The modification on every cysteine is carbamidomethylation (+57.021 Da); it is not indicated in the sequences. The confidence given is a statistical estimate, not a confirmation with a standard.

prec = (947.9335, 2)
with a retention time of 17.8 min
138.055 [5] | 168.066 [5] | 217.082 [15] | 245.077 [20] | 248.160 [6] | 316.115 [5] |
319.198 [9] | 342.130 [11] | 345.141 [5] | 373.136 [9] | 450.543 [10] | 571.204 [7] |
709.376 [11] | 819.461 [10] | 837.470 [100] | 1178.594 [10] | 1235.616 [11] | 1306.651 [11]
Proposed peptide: DEAGSEAGPEDPRGAHATK
Confidence in the match: high
Chemical formula: C76H119N25O32
Theoretical neutral mass: 1893.8453 Da
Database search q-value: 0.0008
Residues whose order the peaks leave open: D1-E2, S5-E6, P9-D11, P12-H16, T18-K19
Marked peaks: 217.08 a2, 245.08 b2, 248.16 y2, 316.12 b3, 319.20 y3, 342.13 int PED, 345.14 a4, 373.14 b4, 571.20 b6-H2O, 819.46 y8-H2O, 837.47 y8, 1178.59 y11, 1235.62 y12, 1306.65 y13

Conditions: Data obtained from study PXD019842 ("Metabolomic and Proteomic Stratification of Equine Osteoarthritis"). Taxon: Equus caballus. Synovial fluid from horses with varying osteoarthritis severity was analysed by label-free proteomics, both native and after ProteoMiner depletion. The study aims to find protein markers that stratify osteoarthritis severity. Proteins were proteolysed with trypsin. Spectra from Q Exactive.